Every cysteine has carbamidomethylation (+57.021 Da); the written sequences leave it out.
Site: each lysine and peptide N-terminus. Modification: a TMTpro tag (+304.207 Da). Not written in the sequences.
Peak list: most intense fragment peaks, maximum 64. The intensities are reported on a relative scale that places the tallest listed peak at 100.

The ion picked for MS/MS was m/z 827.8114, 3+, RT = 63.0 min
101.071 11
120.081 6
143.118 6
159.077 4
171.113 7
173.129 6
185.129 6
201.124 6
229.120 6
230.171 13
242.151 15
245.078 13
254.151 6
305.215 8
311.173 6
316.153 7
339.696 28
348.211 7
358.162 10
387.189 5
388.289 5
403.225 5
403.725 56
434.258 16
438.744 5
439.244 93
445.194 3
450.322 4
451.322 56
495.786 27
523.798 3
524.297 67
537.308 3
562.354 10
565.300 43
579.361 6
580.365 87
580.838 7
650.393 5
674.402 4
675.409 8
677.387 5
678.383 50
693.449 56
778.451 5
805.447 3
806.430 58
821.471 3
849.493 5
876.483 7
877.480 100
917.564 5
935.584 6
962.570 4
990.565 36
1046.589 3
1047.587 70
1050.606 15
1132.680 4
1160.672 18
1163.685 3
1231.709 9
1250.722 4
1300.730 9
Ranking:
1) EMLQALGLASIDELIEK | very high
Molecular formula: C98[13C]14H191N21[15N]4O34S; Monoisotopic mass: 2480.4057 Da; Mass error: +2.7 ppm; Protein: Glycine dehydrogenase (decarboxylating), mitochondrial (Gldc, Q91W43); Position in protein: 82-98; Protein's organism: Mus musculus; Precursor neutral mass: 2480.412 Da; Order not fixed by the main ion series: Q4-A5, E13-L14
Fragment assignments:
877.480  b5
580.365  y2
1047.587  b7
451.322  y1
693.449  y3
678.383  b3
565.300  b2
990.565  b6
1160.672  b8
434.258  b1
242.151  internal-LQ
1050.606  y6
245.078  internal-DE
101.071  imm(Q)
358.162  internal-IDE
562.354  y2-H2O
1300.730  b10-H2O
1231.709  b9
305.215  cleaved tag
316.153  internal-SID
171.113  internal-LG
935.584  y5
201.124  internal-SI
173.129  internal-SI-CO
143.118  internal-LG-CO
185.129  internal-AL
229.120  internal-ID
387.189  internal-ASID
650.393  a3
917.564  y5-H2O
1132.680  a8
1250.722  y8
962.570  a6
159.077  internal-AS
1163.685  y7
537.308  a2
445.194  internal-SIDE

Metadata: The analysed material came from Mus musculus. Experimental condition: material: medial prefrontal cortex. Protein digestion was performed with trypsin. Instrument | Orbitrap Fusion Lumos.